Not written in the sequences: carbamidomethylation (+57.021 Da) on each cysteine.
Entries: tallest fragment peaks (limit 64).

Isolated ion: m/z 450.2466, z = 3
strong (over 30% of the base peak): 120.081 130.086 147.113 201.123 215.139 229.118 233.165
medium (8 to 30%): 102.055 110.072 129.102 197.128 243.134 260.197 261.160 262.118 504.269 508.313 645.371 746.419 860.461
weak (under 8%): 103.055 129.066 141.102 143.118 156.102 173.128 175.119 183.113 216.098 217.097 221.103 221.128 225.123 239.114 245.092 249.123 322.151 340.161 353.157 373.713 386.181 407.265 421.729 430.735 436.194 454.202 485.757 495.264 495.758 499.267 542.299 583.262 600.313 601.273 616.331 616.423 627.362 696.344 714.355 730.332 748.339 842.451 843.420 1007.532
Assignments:
102.055 immonium E
110.072 immonium H
120.081 immonium F
129.102 y1-H2O
130.086 y1-NH3
147.113 y1
201.123 a2
215.139 int EL-CO
216.098 int NT
221.103 int TH-H2O
221.128 int TF-CO
225.123 int EL-H2O
229.118 b2
233.165 int LF-CO
239.114 int TH
243.134 int EL
249.123 int TF
260.197 y2
261.160 int LF
262.118 int FN
322.151 int THT-H2O
340.161 int THT
353.157 int NTH
373.713 y6^2
386.181 int HTF
407.265 y3
421.729 y7-H2O^2
430.735 y7^2
454.202 int NTHT
495.264 y8-H2O^2
495.758 y8-NH3^2
499.267 int HTFI
504.269 y8^2
508.313 y4
616.331 y10-H2O^2
627.362 y5-H2O
645.371 y5
746.419 y6
842.451 y7-H2O
860.461 y7
1007.532 y8
Likeliest peptide: VELFNTHTFIK
Assignment confidence: very high, 99%
PTMs: none
Formula: C64H97N15O17
Theoretical neutral mass: 1347.7187 Da
Mass error: -0.5 ppm
Share of listed intensity explained: 87%
Backbone bonds with an ion: 9 of 10
Stretches of unproven order: V1-E2

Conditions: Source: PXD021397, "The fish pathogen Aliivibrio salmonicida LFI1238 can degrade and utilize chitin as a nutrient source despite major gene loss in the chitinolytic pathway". Sample organism: Aliivibrio salmonicida LFI1238. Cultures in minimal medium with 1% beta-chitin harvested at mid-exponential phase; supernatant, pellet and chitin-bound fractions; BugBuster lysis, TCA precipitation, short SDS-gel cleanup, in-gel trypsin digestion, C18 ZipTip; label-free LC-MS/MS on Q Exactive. The protease here was trypsin. Fragmentation was carried out by HCD, with Q Exactive as the instrument.